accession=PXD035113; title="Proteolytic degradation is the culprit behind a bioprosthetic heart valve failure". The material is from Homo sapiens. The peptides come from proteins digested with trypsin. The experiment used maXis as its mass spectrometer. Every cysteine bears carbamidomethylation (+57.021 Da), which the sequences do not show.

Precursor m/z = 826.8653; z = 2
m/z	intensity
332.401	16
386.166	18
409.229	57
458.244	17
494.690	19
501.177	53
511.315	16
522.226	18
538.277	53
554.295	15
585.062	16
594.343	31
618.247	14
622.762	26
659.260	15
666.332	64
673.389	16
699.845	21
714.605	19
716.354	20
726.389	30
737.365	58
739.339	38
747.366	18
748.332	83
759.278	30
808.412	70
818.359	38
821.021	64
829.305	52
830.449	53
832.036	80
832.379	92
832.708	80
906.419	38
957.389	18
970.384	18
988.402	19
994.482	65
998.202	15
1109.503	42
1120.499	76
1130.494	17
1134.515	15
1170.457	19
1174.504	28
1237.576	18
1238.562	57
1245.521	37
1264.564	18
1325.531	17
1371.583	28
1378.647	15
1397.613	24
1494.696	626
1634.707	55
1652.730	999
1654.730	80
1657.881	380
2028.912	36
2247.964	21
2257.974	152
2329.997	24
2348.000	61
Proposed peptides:
  GTPCQDWAAQEPHR: 90%
PTMs: only the fixed ones; Elemental formula: C69H101N23O23S; Backbone bonds with an ion: 9 of 13; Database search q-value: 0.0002; Source protein: Plasminogen (PLG, P00747); Residues: 499-512; Precursor neutral mass: 1651.716 Da; Peptide ends: one end was not made by the enzyme
Matched peaks: 409.229: y3+ | 538.277: y4+ | 666.332: y5+ | 737.365: y6+ | 808.412: y7+ | 818.359: p-NH3++ | 970.384: b9-NH3+ | 994.482: y8+ | 1109.503: y9+ | 1237.576: y10+ | 1397.613: y11+ | 1652.730: p+